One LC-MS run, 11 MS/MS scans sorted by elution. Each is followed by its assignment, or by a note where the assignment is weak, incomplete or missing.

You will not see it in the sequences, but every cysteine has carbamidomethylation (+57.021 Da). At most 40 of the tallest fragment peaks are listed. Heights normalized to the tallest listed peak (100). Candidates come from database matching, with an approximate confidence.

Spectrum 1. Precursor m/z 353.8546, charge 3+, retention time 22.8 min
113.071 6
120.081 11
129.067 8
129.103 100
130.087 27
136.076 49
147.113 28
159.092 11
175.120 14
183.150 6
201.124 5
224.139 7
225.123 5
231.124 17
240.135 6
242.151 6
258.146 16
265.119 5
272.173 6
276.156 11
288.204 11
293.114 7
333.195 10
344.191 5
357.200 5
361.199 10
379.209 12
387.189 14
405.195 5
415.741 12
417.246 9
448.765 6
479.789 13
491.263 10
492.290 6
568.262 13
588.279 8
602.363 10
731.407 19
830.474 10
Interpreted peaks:
129.103	y1-H2O+
130.087	y1-NH3+
147.113	y1+
258.146	y2-H2O+
276.156	y2+
387.189	y3-H2O+
405.195	y3+
Best candidate: QQRELEEK
P(correct): 0.75

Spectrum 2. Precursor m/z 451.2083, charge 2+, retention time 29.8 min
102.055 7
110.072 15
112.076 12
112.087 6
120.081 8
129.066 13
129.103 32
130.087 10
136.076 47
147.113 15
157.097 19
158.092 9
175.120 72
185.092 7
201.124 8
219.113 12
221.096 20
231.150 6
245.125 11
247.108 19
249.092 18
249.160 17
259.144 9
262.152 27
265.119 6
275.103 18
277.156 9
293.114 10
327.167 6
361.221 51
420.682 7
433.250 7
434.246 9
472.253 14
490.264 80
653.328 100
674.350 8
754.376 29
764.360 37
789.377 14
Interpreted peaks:
102.055	imm(E)
112.087	imm(R-NH3)
136.076	imm(Y)
158.092	y1-NH3+
175.120	y1+
185.092	b2-CH4SO+
221.096	a2+
245.125	y2-NH3+
247.108	int TY-H2O
249.092	b2+
262.152	y2+
265.119	int TY
275.103	int YE-H2O
293.114	int YE
327.167	y5++
361.221	y3+
472.253	y4-H2O+
490.264	y4+
653.328	y5+
754.376	y6+
Best candidate: M[Oxidation]TYEVSR
P(correct): 0.98

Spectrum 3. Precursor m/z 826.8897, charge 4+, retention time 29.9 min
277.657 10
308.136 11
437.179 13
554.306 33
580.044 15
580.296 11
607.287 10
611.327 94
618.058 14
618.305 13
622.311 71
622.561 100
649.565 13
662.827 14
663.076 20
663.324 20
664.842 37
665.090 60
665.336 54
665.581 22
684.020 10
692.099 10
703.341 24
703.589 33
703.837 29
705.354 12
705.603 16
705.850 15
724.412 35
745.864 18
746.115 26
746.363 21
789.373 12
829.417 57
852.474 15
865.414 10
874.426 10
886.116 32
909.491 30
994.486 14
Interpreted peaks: no assignments
Best candidate: unidentified

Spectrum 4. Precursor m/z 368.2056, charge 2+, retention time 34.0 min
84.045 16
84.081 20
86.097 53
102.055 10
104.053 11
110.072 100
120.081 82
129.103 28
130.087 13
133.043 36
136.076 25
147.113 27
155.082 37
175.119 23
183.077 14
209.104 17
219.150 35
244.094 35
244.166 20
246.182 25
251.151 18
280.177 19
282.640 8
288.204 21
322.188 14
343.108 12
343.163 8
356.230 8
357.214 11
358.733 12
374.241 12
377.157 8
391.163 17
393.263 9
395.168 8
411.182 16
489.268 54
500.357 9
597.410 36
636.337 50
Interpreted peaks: no assignments
Best candidate: unknown

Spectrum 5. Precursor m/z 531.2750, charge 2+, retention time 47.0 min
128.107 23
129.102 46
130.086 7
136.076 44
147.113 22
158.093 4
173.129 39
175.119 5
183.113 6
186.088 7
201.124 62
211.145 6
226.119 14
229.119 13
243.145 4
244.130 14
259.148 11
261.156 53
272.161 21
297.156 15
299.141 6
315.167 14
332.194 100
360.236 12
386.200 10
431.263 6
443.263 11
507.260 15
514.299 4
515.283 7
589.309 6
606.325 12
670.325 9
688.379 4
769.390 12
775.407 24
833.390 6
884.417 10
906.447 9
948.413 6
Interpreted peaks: no assignments
Best candidate: no reliable match

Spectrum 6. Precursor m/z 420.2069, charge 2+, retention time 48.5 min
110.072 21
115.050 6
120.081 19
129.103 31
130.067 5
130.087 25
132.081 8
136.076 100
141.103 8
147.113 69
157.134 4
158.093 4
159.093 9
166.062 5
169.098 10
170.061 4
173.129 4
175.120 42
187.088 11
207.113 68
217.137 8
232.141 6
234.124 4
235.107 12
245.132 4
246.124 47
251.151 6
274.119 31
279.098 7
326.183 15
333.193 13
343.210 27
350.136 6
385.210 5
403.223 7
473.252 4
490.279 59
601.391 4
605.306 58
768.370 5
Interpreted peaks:
120.081	imm(F)
136.076	imm(Y)
141.103	int PA-CO
158.093	y1-NH3+
169.098	int PA
175.120	y1+
207.113	a2+
235.107	b2+
245.132	int FP
279.098	int YD
326.183	y3-NH3+
343.210	y3+
350.136	b3+
473.252	y4-NH3+
490.279	y4+
605.306	y5+
768.370	y6+
Best candidate: AYDFPAR
P(correct): 0.85

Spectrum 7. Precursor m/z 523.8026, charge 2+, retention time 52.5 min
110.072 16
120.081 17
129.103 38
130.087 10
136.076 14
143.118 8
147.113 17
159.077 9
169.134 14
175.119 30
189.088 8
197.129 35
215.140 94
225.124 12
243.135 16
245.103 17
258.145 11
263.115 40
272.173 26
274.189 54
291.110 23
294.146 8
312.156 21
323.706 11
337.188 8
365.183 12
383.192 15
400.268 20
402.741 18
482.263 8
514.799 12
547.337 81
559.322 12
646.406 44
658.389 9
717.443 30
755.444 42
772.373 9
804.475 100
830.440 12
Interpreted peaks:
129.103	y1-H2O+
130.087	y1-NH3+
147.113	y1+
159.077	int SA
215.140	a2+
225.124	b2-H2O+
243.135	b2+
312.156	b3-H2O+
323.706	y5++
383.192	b4-H2O+
402.741	y7++
514.799	precursor-H2O++
646.406	y5+
717.443	y6+
804.475	y7+
Best candidate: EISAQSKRK
P(correct): 0.80

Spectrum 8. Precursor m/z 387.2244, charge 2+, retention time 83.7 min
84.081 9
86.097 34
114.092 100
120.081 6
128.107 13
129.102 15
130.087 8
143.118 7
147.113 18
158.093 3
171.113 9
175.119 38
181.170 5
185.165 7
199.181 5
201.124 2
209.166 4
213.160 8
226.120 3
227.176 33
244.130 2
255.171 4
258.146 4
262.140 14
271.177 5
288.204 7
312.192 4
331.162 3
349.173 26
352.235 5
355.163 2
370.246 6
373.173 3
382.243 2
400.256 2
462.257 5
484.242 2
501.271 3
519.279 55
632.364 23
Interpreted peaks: no assignments
Best candidate: no reliable match

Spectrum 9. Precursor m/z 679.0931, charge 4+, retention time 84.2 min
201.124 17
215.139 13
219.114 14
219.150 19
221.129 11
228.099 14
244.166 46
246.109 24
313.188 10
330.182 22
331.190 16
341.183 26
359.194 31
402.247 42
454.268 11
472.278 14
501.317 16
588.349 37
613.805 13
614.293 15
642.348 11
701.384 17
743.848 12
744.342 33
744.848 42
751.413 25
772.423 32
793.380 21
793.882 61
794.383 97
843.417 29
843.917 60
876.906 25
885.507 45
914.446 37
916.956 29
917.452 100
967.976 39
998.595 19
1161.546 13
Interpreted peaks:
402.247	y4+
472.278	y9-H2O++
501.317	y5+
588.349	y6+
751.413	y7+
876.906	b16++
Best candidate: GIEYEPDNKPHWGTGAPLYSVGGLR
P(correct): 0.60
Likely also present: SGTLILASGVVDPK, 2+, precursor 678.89. Ions: y2+ 244.166, b3+ 246.109, b4+ 359.194, y7+ 701.384, y8+ 772.423, y9+ 885.507, b11+ 998.595

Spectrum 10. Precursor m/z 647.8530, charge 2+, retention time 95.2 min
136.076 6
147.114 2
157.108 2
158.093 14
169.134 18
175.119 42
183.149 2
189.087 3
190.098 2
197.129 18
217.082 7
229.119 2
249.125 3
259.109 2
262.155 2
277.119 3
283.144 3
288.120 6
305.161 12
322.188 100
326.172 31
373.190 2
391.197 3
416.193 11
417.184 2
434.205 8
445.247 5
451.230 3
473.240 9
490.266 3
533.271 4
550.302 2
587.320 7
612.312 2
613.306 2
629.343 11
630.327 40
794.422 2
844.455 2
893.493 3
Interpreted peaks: no assignments
Best candidate: no reliable match

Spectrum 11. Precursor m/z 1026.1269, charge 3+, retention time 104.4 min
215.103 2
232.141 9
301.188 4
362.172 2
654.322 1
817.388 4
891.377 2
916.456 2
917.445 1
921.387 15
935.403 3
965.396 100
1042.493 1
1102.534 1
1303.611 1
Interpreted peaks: no assignments
Best candidate: unassigned

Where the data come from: Species: Bombyx mori. The sample: material: whole animal; time: pupa, day 3 post-pupation; stage: pupa. Proteolysis was carried out with trypsin. Setup: Orbitrap Exploris 480, HCD.